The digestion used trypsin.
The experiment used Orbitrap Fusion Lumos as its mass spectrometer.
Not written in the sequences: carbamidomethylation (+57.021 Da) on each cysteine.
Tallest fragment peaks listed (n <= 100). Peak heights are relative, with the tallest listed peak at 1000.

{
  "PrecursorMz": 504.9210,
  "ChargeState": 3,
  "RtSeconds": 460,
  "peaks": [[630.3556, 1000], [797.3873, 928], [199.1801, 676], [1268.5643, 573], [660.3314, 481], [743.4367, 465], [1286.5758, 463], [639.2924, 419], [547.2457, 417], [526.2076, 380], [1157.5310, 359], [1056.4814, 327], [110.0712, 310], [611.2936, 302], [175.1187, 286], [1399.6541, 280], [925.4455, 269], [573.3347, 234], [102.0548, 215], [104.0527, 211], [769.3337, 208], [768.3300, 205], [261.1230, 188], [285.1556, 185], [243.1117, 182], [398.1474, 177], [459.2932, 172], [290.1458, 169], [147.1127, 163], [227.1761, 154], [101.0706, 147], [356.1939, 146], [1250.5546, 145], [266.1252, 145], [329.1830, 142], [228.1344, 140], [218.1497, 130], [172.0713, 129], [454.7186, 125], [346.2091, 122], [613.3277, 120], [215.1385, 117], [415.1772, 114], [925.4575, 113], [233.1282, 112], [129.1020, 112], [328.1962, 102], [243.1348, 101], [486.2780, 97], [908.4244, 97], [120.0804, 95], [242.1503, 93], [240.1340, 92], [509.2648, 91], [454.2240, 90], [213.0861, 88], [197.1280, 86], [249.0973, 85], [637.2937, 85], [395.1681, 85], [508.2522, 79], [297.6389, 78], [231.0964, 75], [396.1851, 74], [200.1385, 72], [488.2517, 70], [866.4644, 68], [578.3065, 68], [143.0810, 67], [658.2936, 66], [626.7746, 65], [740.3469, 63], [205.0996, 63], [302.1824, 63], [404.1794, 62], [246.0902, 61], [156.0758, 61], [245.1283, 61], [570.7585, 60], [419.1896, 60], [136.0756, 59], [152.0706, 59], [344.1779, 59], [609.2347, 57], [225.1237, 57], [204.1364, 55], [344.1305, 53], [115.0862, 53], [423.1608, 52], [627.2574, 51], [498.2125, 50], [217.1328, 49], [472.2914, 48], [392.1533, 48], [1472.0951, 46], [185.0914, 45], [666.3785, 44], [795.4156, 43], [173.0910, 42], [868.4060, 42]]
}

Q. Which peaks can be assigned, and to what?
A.
  175.1187 y1 +R
  290.1458 y2 +D
  419.1896 y3 +E
  547.2457 y4 +Q
  660.3314 y5 +L
  797.3873 y6 +H
  925.4455 y7 +Q
  1056.4814 y8 +M
  1157.5310 y9 +T
  1286.5758 y10 +E
  1399.6541 y11 +L
  227.1761 b2 +LL
  908.4244 y7-NH3
  454.2240 y7-H2O^2
  454.7186 y7-NH3^2
  570.7585 y9-NH3^2
  1268.5643 y10-H2O
  199.1801 a2
  344.1779 int. LET
  498.2125 int. TMQH
  508.2522 int. HLQE
  101.0706 Q immonium
  102.0548 E immonium
  104.0527 M immonium
  110.0712 H immonium

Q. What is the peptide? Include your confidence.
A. LLETMQHLQEDR [0.99]

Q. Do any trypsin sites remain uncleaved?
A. Zero.